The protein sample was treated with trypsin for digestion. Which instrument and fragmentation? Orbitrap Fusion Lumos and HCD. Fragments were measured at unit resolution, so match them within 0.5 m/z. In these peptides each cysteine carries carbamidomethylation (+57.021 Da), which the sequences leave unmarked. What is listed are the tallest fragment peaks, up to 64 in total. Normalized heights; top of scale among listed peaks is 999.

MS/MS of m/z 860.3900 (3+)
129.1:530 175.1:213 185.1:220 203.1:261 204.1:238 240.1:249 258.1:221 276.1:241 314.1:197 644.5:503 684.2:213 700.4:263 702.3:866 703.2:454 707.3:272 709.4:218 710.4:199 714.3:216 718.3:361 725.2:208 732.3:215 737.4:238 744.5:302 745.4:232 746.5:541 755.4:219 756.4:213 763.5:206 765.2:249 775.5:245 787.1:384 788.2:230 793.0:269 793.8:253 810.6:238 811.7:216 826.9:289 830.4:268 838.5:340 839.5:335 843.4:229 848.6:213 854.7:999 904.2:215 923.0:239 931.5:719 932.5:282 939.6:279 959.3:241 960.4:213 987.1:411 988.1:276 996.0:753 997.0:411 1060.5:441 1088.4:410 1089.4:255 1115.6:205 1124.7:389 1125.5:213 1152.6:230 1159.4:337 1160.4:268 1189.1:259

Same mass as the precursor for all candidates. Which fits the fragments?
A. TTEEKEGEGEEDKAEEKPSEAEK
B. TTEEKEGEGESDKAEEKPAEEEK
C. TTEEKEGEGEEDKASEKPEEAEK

B, namely TTEEKEGEGESDKAEEKPAEEEK.

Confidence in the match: 0.99
Fragment ions:
- y1-H2O, 129.1
- a2, 175.1
- b2-H2O, 185.1
- b2, 203.1
- y2-H2O, 258.1
- y2, 276.1
- b3-H2O, 314.1
- y11^2+, 644.5
- y6-H2O, 684.2
- y6, 702.3
- y6 iso1, 703.2
- y19^3+, 707.3
- b6, 718.3
- b14^2+, 746.5
- b7, 775.5
- y22^3+, 826.9
- y7, 830.4
- y15^2+, 838.5
- precursor-H2O^3+, 854.7
- b8, 904.2
- y17^2+, 931.5
- b17^2+, 939.6
- y8, 959.3
- y18^2+, 996.0
- y9, 1088.4
- y9 iso1, 1089.4
- y20-H2O^2+, 1115.6
- y20^2+, 1124.7
- b21^2+, 1152.6
- y10, 1159.4
- y10 iso1, 1160.4
- y21^2+, 1189.1